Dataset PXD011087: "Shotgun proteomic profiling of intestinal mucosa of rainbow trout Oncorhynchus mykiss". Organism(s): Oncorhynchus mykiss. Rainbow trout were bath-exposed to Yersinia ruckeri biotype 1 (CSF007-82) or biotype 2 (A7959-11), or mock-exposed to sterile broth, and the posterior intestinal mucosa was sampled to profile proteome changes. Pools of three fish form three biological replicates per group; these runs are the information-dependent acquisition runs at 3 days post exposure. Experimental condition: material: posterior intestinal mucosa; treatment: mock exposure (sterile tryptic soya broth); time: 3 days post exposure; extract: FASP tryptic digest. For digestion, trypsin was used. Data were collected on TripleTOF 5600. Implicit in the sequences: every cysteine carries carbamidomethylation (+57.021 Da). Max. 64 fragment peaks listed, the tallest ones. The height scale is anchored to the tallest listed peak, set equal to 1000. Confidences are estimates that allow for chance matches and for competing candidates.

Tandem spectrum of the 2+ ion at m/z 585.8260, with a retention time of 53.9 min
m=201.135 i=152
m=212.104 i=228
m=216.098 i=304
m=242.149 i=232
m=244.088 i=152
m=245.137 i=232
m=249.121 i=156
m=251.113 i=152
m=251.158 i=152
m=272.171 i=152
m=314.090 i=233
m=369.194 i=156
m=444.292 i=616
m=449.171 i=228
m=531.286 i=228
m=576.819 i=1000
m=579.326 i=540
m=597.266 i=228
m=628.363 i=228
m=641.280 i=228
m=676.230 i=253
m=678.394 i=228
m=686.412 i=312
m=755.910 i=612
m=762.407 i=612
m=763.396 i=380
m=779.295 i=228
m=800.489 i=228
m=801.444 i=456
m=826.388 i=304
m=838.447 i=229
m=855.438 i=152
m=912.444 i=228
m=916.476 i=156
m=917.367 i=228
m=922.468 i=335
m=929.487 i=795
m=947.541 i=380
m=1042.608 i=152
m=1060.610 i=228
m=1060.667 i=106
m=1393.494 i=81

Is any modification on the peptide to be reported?
The answer is no.

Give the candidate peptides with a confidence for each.
1) QLQDELGVLR [99%]

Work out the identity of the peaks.
444.292 → y4
686.412 → y6
801.444 → y7
929.487 → y8
1042.608 → y9
242.149 → b2
576.819 → precursor-18^2+

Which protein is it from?
Sarcolemma associated protein b (GSONMT00043206001, A0A060WMR4), residues 88 to 97 (not unique: other genes encoding it, 1).

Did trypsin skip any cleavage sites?
There are none.

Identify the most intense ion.
m/z 576.819, ion precursor-18^2+, the whole peptide after loss of water.